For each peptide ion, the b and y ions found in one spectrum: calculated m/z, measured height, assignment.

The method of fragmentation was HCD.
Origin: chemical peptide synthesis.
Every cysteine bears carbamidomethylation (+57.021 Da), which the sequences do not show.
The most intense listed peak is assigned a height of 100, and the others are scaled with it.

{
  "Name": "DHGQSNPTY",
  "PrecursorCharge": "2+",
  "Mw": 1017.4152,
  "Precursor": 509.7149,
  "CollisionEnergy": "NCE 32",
  "masses": [182.0812, 253.0931, 283.1288, 310.1146, 320.1277, 368.6541, 380.1816, 419.1779, 438.1732, 525.2052, 639.2481, 736.3009, 837.3486],
  "heights": [31, 48, 12, 12, 5, 2, 19, 3, 27, 15, 100, 2, 6],
  "ann": ["y1", "b2", "y2", "b3", "b6^2", "b7^2", "y3", "b8^2", "b4", "b5", "b6", "b7", "b8"]
}

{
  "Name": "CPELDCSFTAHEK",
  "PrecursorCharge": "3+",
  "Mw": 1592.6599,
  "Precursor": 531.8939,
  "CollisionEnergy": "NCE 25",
  "masses": [147.1128, 207.1108, 242.6293, 258.0907, 276.1554, 293.1532, 366.6874, 387.1333, 410.2034, 413.2143, 484.2514, 490.2187, 500.2173, 547.7322, 585.2991, 604.2742, 615.2443, 668.7955, 717.3219, 724.2845, 732.3675, 775.2750, 819.3995, 862.3069, 979.4302, 1009.3754, 1094.4572],
  "heights": [21, 8, 3, 7, 12, 16, 18, 12, 10, 15, 33, 24, 12, 30, 100, 23, 38, 25, 39, 8, 44, 14, 25, 25, 4, 3, 3],
  "ann": ["y1", "y3^2", "y4^2", "b2", "y2", "y5^2", "y6^2", "b3", "y7^2", "y3", "y4", "y8^2", "b4", "y9^2", "y5", "y10^2", "b5", "y11^2", "y12^2", "b12^2", "y6", "b6", "y7", "b7", "y8", "b8", "y9"]
}

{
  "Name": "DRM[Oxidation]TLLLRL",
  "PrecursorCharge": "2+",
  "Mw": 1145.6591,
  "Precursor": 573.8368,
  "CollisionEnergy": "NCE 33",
  "masses": [132.1019, 272.1353, 288.2030, 401.2871, 508.2895, 514.3712, 516.3234, 627.4552, 633.3025, 728.5029, 746.3865, 859.4706, 875.5383],
  "heights": [19, 17, 11, 11, 30, 13, 100, 34, 10, 26, 22, 24, 17],
  "ann": ["y1", "b2", "y2", "y3", "b8^2", "y4", "y8^2", "y5", "b5", "y6", "b6", "b7", "y7"]
}

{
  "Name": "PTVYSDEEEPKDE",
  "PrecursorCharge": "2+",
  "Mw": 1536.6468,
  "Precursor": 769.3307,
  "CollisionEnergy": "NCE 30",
  "masses": [148.0604, 199.1077, 263.0874, 298.1761, 391.1823, 461.2395, 488.2351, 548.2715, 617.2777, 620.7462, 638.2906, 663.2985, 670.2805, 695.8041, 720.8043, 746.3203, 792.3410, 875.3629, 921.3836, 990.3898, 1050.4263, 1077.4219, 1240.4852, 1275.5740, 1339.5536, 1440.6013],
  "heights": [4, 53, 2, 29, 10, 11, 100, 2, 10, 2, 21, 7, 73, 7, 4, 7, 5, 8, 5, 8, 12, 25, 34, 4, 24, 10],
  "ann": ["y1", "b2", "y2", "b3", "y3", "b4", "y4", "b5", "y5", "y10^2", "b11^2", "b6", "y11^2", "b12^2", "y12^2", "y6", "b7", "y7", "b8", "y8", "b9", "y9", "y10", "b11", "y11", "y12"]
}

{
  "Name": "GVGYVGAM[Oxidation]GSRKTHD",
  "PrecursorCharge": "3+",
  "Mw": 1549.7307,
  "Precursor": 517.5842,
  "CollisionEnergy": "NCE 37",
  "masses": [134.0448, 157.0972, 214.1186, 271.1037, 372.1514, 377.1819, 400.7041, 474.2218, 476.2504, 500.2463, 509.7404, 538.2511, 587.7853, 590.3006, 656.3475, 669.3170, 697.8277, 743.3795, 800.4009, 947.4363, 1018.4734, 1075.4949, 1174.5634],
  "heights": [3, 71, 32, 46, 10, 17, 4, 14, 2, 5, 15, 100, 73, 3, 4, 10, 60, 5, 26, 9, 6, 21, 2],
  "ann": ["y1", "b2", "b3", "y2", "y3", "b4", "y7^2", "y8^2", "b5", "y4", "y9^2", "y10^2", "y11^2", "b12^2", "y5", "y12^2", "y13^2", "y6", "y7", "y8", "y9", "y10", "y11"]
}